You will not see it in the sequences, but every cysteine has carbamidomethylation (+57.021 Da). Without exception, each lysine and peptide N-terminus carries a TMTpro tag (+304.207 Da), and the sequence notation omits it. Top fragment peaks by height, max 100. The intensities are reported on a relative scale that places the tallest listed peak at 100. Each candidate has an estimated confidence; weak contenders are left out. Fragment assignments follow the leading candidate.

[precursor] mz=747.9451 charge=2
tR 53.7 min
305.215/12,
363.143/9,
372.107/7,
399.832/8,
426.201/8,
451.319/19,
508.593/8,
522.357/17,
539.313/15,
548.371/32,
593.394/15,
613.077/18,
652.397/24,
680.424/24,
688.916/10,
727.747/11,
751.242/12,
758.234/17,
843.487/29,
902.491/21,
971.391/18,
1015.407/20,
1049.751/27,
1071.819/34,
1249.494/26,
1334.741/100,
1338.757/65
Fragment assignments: y5+ (843.487) | b3+ (652.397) | y4+ (680.424) | b5+ (902.491) | y1+ (451.319) | y2+ (522.357) | b2+ (539.313) | y3+ (593.394) | intact tag (305.215)
ID: SFLYSAAK
ID confidence: 99%
Competing matches: none in contention
Modifications: only the fixed ones
Elemental formula: C58[13C]14H113N11[15N]4O18
Calculated monoisotopic mass: 1493.8739 Da
Precursor mass error: +1.2 ppm
Explained intensity: 29%
Protein match: Stanniocalcin-1 (STC1, P52823)

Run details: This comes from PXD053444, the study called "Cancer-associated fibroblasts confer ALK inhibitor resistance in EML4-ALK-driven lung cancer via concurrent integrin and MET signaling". The material is from Homo sapiens. Conditions of this sample: run type: fraction series; extract: whole proteome (no phospho-enrichment); tmt channels: vehicle (DMSO) or ALK inhibitor (AL1), monoculture or coculture with fibroblasts, 4 replicates each; fraction: 03. Protease for the digest: trypsin. Measurements were performed with Q Exactive as the instrument.